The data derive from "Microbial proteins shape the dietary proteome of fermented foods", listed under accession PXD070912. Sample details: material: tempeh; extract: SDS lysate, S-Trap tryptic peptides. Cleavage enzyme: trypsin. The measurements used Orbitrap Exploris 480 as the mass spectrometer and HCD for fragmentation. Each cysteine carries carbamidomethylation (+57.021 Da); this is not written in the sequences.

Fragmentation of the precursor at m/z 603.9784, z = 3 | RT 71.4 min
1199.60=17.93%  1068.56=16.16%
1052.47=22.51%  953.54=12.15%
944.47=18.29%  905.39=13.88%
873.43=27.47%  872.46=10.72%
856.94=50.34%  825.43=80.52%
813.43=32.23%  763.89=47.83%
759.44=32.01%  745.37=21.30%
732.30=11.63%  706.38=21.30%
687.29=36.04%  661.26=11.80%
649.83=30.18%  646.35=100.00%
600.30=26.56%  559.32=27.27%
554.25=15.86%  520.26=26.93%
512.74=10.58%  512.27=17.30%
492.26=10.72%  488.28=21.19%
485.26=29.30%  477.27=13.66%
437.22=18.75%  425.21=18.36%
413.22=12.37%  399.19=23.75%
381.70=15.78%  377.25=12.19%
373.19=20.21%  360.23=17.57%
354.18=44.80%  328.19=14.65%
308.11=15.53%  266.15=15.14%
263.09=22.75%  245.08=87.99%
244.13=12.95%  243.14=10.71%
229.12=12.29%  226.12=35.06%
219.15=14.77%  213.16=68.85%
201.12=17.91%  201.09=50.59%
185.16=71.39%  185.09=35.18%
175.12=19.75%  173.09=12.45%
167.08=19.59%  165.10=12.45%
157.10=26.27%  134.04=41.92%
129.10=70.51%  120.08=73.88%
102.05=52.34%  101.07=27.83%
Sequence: PSVDLVMDKPNGPVWR [99%]
Elemental formula: C81H128N22O23S
Monoisotopic mass: 1808.9243 Da
Error: -6.1 ppm
Backbone bonds with an ion: 10 of 15
Observed mass: 1808.913 Da
Specificity: one end was not made by the enzyme
Marked peaks:
1199.60=17.93%[y10]  1068.56=16.16%[y9]
1052.47=22.51%[?]  953.54=12.15%[?]
944.47=18.29%[?]  905.39=13.88%[?]
873.43=27.47%[?]  872.46=10.72%[?]
856.94=50.34%[y15²⁺]  825.43=80.52%[y7]
813.43=32.23%[y14²⁺]  763.89=47.83%[y13²⁺]
759.44=32.01%[?]  745.37=21.30%[?]
732.30=11.63%[?]  706.38=21.30%[y12²⁺]
687.29=36.04%[?]  661.26=11.80%[?]
649.83=30.18%[y11²⁺]  646.35=100.00%[?]
600.30=26.56%[y10²⁺]  559.32=27.27%[?]
554.25=15.86%[?]  520.26=26.93%[?]
512.74=10.58%[?]  512.27=17.30%[b5]
492.26=10.72%[?]  488.28=21.19%[?]
485.26=29.30%[?]  477.27=13.66%[y8²⁺]
437.22=18.75%[?]  425.21=18.36%[?]
413.22=12.37%[y7²⁺]  399.19=23.75%[b4]
381.70=15.78%[?]  377.25=12.19%[?]
373.19=20.21%[?]  360.23=17.57%[?]
354.18=44.80%[?]  328.19=14.65%[VDL internal]
308.11=15.53%[?]  266.15=15.14%[b3-H2O]
263.09=22.75%[?]  245.08=87.99%[?]
244.13=12.95%[?]  243.14=10.71%[?]
229.12=12.29%[?]  226.12=35.06%[?]
219.15=14.77%[?]  213.16=68.85%[?]
201.12=17.91%[?]  201.09=50.59%[?]
185.16=71.39%[?]  185.09=35.18%[b2]
175.12=19.75%[y1]  173.09=12.45%[?]
167.08=19.59%[b2-H2O]  165.10=12.45%[?]
157.10=26.27%[a2]  134.04=41.92%[?]
129.10=70.51%[?]  120.08=73.88%[?]
102.05=52.34%[?]  101.07=27.83%[?]